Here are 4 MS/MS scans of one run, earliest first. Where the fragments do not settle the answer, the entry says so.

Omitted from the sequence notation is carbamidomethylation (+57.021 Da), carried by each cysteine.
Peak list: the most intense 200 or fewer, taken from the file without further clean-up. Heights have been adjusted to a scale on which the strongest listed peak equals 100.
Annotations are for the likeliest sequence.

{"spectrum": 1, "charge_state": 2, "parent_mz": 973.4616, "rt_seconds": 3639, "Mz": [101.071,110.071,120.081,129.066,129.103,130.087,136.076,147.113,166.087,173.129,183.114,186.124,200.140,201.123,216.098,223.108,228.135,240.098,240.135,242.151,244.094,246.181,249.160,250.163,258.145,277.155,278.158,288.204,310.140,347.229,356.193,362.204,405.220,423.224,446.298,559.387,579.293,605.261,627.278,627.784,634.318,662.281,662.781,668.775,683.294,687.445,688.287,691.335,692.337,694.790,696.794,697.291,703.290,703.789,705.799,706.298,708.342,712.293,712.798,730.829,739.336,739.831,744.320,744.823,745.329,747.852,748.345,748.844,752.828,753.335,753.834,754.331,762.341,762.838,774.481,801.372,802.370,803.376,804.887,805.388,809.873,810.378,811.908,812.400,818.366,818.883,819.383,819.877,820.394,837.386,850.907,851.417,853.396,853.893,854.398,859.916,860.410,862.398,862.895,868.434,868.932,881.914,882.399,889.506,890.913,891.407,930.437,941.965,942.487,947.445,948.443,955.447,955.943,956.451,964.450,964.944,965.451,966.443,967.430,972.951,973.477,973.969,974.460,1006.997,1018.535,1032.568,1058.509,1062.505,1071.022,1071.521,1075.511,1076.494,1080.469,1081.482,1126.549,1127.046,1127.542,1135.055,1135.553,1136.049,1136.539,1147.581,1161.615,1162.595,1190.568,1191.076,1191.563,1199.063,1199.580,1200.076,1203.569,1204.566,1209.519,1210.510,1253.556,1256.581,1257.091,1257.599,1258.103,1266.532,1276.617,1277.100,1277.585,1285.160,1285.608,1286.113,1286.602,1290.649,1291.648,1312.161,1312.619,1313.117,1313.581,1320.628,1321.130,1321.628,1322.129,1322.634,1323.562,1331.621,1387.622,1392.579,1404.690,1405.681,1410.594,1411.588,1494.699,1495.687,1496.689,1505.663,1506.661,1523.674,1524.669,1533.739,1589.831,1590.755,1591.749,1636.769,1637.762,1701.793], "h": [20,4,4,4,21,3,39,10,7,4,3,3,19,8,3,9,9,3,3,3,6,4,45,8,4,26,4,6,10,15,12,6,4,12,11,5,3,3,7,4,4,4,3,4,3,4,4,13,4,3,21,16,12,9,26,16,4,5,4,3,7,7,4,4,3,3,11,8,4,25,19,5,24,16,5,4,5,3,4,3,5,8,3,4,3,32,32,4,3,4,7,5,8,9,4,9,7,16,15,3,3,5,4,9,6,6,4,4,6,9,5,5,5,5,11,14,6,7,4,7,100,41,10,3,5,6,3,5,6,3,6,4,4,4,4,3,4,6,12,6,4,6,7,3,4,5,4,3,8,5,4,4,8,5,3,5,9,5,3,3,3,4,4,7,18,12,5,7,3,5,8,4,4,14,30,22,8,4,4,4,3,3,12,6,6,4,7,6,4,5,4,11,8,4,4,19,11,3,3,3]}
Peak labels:
147.113  y1+
246.181  y2+
347.229  y3+
446.298  y4+
559.387  y5+
687.445  y7+
774.481  y8+
889.506  y9+
1032.568  y10+
1161.615  y11+
1290.649  y12+
1404.690  y13+
1533.739  y14+
1590.755  y15+
859.916  y16++
228.135  b2+
356.193  b3+
129.103  y1-H2O+
130.087  y1-NH3+
1701.793  y16-NH3+
850.907  y16-H2O++
200.140  a2+
964.450  prec-H2O++
964.944  prec-NH3++
973.477  prec++
216.098  internal-SGA
242.151  internal-GAI
101.071  imm(Q)
860.410  y16++ 13C
965.451  prec-NH3++ 13C
1291.648  y12+ 13C
1591.749  y15+ 13C
Rank 1: NLQGENEEE(+14.02)DSGAIVTVK
Probability correct: 55%
Also possible: NLQGENE(+14.02)EEDSGAIVTVK (15%); NLQGENEE(+14.02)EDSGAIVTVK (15%); another sequence or form (15%)

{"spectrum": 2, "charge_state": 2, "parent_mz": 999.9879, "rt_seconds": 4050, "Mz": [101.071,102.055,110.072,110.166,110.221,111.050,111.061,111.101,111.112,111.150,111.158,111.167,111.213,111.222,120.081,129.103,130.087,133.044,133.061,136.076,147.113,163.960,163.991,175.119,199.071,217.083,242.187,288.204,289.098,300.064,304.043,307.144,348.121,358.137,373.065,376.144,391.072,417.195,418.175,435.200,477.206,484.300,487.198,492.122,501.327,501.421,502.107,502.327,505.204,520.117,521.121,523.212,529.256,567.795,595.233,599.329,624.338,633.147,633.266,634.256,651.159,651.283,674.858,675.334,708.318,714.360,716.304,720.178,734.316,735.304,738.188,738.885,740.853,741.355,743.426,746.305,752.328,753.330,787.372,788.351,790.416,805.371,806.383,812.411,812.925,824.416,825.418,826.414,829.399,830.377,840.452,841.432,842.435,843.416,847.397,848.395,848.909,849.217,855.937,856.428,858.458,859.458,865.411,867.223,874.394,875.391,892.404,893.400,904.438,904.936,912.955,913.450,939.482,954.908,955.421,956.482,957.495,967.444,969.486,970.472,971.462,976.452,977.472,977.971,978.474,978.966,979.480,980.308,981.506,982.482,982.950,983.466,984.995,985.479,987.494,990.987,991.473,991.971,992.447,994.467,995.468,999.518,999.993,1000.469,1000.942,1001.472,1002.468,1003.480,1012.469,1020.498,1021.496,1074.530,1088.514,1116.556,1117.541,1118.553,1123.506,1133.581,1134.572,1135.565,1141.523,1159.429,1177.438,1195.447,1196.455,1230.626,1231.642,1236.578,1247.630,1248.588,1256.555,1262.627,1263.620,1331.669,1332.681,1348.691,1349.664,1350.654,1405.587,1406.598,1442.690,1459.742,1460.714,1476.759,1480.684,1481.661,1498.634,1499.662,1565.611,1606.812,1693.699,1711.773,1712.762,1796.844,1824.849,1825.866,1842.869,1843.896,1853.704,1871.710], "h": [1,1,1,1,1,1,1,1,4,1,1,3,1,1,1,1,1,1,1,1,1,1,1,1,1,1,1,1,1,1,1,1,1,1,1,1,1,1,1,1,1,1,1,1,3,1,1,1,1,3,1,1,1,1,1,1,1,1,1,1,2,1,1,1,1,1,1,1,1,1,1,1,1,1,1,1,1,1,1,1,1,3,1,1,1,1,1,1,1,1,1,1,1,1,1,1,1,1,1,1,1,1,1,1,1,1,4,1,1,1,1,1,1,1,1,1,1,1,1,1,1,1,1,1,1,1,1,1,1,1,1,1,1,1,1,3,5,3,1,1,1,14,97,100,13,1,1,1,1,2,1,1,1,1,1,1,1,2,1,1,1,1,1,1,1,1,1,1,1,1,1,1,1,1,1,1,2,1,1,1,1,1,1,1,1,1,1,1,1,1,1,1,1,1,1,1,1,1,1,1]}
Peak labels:
175.119  y1+
288.204  y2+
501.327  y4+
858.458  y7+
987.494  y8+
567.795  y9++
1247.630  y10+
624.338  y10++
1348.691  y11+
674.858  y11++
1476.759  y12+
738.885  y12++
812.411  y13++
855.937  y14++
912.955  y15++
956.482  y16++
376.144  b4+
523.212  b5+
651.283  b6+
752.328  b7+
865.411  b8+
1012.469  b9+
1141.523  b10+
1498.634  b13+
1711.773  b15+
1824.849  b16+
484.300  y4-NH3+
599.329  y5-NH3+
841.432  y7-NH3+
969.486  y8-H2O+
970.472  y8-NH3+
1116.556  y9-H2O+
1117.541  y9-NH3+
1230.626  y10-NH3+
1331.669  y11-NH3+
1459.742  y12-NH3+
1606.812  y13-NH3+
904.438  y15-NH3++
358.137  b4-H2O+
505.204  b5-H2O+
633.266  b6-H2O+
634.256  b6-NH3+
734.316  b7-H2O+
735.304  b7-NH3+
847.397  b8-H2O+
994.467  b9-H2O+
1123.506  b10-H2O+
990.987  prec-H2O++
991.473  prec-NH3++
999.993  prec++
101.071  imm(Q)
102.055  imm(E)
120.081  imm(F)
502.327  y4+ 13C
753.330  b7+ 13C
842.435  y7-NH3+ 13C
848.395  b8-H2O+ 13C
859.458  y7+ 13C
904.936  y15-NH3++ 13C
913.450  y15++ 13C
991.971  prec-NH3++ 13C
995.468  b9-H2O+ 13C
1118.553  y9-NH3+ 13C
1332.681  y11-NH3+ 13C
1712.762  b15+ 13C
1825.866  b16+ 13C
Rank 1: SSNSFQTLFENQN(+0.98)GRIR
Probability correct: 95%
PTMs: deamidation on N13
Intensity explained: 40%
Bond coverage: 13 of 16

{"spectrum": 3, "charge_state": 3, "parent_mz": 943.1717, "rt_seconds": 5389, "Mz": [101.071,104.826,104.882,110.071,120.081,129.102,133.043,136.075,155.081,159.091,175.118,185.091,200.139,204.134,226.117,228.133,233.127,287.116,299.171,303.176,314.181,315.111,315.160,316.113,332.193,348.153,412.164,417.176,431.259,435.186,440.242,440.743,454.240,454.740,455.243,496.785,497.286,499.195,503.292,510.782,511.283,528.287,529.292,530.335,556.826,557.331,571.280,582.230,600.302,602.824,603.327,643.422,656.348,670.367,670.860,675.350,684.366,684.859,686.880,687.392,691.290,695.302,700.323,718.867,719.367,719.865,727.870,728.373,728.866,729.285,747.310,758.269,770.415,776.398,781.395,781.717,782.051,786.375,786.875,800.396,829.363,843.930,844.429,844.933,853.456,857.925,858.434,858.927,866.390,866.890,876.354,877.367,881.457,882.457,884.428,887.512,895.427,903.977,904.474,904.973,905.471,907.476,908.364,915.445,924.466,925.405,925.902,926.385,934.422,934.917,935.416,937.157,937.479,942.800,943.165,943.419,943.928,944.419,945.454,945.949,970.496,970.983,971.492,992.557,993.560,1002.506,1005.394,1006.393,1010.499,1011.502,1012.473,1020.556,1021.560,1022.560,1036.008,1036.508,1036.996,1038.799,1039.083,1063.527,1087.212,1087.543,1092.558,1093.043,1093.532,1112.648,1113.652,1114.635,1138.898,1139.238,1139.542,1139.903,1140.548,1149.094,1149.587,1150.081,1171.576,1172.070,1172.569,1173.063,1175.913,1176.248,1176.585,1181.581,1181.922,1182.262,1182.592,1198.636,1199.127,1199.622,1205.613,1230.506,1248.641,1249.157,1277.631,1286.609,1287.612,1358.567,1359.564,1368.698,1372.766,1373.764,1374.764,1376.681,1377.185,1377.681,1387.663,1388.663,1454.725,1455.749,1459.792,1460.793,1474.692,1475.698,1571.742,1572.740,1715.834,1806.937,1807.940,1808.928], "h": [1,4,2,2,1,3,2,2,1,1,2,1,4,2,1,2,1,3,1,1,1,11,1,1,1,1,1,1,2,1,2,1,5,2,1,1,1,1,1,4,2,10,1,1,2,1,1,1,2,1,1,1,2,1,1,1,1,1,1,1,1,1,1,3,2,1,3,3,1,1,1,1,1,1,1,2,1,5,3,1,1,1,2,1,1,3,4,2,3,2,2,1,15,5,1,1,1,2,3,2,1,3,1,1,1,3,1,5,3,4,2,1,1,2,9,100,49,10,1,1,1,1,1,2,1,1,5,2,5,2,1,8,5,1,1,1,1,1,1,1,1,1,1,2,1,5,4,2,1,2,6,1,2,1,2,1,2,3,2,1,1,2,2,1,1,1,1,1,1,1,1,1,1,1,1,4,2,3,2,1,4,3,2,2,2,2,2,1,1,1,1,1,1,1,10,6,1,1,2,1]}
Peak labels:
204.134  y2+
332.193  y3+
431.259  y4+
530.335  y5+
643.422  y6+
1112.648  y10+
556.826  y10++
1372.766  y12+
686.880  y12++
1459.792  y13+
1806.937  y16+
903.977  y16++
600.302  b5+
770.415  b7+
907.476  b8+
454.240  b8++
1020.556  b9+
510.782  b9++
602.824  b11++
684.366  b12++
1454.725  b13+
727.870  b13++
776.398  b14++
857.925  b15++
970.496  b17++
1036.008  b18++
1092.558  b19++
1149.094  b20++
1198.636  b21++
129.102  y1-H2O+
314.181  y3-H2O+
315.160  y3-NH3+
675.350  b12-H2O++
718.867  b13-H2O++
992.557  a9+
937.157  prec-NH3+++
348.153  internal-PSY
435.186  internal-PSYS
695.302  internal-PSYSPY
101.071  imm(Q)
110.071  imm(H)
136.075  imm(Y)
454.740  b8++ 13C
455.243  b8++ 13C2
511.283  b9++ 13C
557.331  y10++ 13C
603.327  b11++ 13C
719.367  b13-H2O++ 13C
719.865  b13-H2O++ 13C2
728.373  b13++ 13C
858.434  b15++ 13C
904.474  y16++ 13C
904.973  y16++ 13C2
905.471  y16++ 13C3
993.560  a9+ 13C
1021.560  b9+ 13C
1022.560  b9+ 13C2
1036.508  b18++ 13C
1113.652  y10+ 13C
1149.587  b20++ 13C
1150.081  b20++ 13C2
1199.127  b21++ 13C
1199.622  b21++ 13C2
1373.764  y12+ 13C
1374.764  y12+ 13C2
1460.793  y13+ 13C
1807.940  y16+ 13C
1808.928  y16+ 13C2
Rank 1: TLN(+0.98)RNGLHLPSYSPYPQMIIVVQGK isolated at M+1
Probability correct: 90%
PTMs: deamidation on N3
Intensity explained: 24%
Bond coverage: 16 of 24

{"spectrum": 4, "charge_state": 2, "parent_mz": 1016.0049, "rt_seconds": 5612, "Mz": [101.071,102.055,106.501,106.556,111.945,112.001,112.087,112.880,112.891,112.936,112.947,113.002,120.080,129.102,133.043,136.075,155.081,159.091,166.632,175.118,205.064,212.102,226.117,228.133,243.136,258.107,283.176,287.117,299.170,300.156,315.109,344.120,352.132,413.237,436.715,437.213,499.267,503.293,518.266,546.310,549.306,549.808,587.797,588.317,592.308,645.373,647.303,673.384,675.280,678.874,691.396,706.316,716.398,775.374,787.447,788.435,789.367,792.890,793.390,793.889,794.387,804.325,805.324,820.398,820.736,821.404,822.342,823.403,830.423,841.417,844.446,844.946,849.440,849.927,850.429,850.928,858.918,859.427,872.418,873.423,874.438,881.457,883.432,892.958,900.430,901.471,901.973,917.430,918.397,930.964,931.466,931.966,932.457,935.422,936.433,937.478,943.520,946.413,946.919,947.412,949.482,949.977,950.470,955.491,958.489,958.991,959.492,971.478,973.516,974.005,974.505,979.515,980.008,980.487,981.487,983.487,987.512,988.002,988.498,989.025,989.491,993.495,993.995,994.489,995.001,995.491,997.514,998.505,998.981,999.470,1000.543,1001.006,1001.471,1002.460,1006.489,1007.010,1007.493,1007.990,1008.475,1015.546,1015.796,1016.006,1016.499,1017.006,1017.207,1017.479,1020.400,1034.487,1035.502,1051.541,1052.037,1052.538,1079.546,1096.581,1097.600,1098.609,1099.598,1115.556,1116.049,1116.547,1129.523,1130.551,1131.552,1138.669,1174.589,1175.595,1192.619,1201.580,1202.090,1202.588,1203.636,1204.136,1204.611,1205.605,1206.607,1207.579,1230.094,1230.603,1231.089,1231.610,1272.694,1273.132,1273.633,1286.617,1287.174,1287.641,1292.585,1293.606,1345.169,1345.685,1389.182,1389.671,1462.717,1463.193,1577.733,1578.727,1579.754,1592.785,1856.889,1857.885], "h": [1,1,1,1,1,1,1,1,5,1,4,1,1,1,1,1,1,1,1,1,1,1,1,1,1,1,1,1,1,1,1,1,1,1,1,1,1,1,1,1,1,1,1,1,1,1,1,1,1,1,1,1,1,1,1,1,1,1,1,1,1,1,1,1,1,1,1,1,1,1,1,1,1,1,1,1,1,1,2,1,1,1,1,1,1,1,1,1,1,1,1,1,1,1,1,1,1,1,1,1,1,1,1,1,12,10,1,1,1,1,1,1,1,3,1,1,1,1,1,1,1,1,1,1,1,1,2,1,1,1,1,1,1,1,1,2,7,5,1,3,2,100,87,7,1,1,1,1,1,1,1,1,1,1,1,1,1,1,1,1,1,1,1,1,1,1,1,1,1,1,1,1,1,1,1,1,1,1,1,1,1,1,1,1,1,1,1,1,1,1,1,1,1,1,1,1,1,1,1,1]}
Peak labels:
175.118  y1+
546.310  y4+
997.514  y8+
1096.581  y9+
678.874  y11++
844.446  y14++
901.471  y15++
958.489  y16++
344.120  b3+
822.342  b7+
935.422  b8+
1034.487  b9+
1856.889  b16+
883.432  y7-NH3+
980.487  y8-NH3+
1079.546  y9-NH3+
892.958  y15-NH3++
949.482  y16-H2O++
949.977  y16-NH3++
804.325  b7-H2O+
918.397  b8-NH3+
1007.493  prec-NH3++
1016.006  prec++
212.102  internal-NP
226.117  internal-PQ
258.107  internal-QE
592.308  internal-PFSFL
101.071  imm(Q)
102.055  imm(E)
112.087  imm(R-NH3)
120.080  imm(F)
805.324  b7-H2O+ 13C
844.946  y14++ 13C
901.973  y15++ 13C
936.433  b8+ 13C
950.470  y16-NH3++ 13C
958.991  y16++ 13C
959.492  y16++ 13C2
981.487  y8-NH3+ 13C
1007.990  prec-NH3++ 13C
1016.499  prec++ 13C
1017.006  prec++ 13C2
1857.885  b16+ 13C
Rank 1: N(+0.98)NNPFSFLVPPQESQRR
Probability correct: 98%
PTMs: deamidation on N1
Intensity explained: 77%
Bond coverage: 9 of 16

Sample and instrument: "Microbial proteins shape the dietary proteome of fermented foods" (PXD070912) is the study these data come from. Sample conditions: material: tempeh; extract: SDS lysate, S-Trap tryptic peptides. Proteolysis: trypsin. MS instrument: Orbitrap Exploris 480 | fragmentation: HCD.